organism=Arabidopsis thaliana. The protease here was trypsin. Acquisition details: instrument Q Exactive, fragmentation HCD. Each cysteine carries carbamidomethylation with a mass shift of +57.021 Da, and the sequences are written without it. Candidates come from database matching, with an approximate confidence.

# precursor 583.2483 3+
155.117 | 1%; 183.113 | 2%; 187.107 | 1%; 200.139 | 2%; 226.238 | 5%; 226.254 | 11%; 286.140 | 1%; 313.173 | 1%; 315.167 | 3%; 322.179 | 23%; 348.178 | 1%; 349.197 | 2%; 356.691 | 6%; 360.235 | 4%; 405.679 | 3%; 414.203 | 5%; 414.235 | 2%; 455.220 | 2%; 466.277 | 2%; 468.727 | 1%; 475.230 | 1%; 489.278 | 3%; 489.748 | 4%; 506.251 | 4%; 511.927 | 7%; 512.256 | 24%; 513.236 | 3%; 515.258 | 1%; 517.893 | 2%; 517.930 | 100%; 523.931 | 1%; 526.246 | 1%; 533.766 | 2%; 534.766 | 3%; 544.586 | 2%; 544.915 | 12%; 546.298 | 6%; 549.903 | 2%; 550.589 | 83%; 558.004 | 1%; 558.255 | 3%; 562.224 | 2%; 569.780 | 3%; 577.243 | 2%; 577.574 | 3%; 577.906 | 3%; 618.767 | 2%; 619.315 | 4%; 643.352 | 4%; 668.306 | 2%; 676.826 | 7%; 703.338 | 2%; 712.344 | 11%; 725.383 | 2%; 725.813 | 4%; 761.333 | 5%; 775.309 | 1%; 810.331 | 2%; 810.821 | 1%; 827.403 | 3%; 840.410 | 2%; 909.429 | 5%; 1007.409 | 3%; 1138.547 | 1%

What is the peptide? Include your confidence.
KADVLS(+79.97)EDS(+79.97)PGEGRK (99%)

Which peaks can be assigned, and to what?
183.113 → b2-NH3
200.139 → b2
286.140 → ADV internal
313.173 → y6-H2O++
315.167 → b3
322.179 → y6++
356.691 → y7-H3PO4++
360.235 → y3
405.679 → y7++
414.203 → y8-H3PO4++
414.235 → b4
489.278 → y4
546.298 → y5
550.589 → parent-H3PO4+++
562.224 → y10-H3PO4++
577.243 → parent-H2O+++
577.574 → parent-NH3+++
577.906 → parent-NH3+++ isotope
618.767 → y11-H3PO4++
643.352 → y6
668.306 → y12-H3PO4++
725.383 → b7-H3PO4
725.813 → y13-H3PO4++
761.333 → y14-H3PO4++
827.403 → y8-H3PO4
840.410 → b8-H3PO4
1007.409 → b9-H3PO4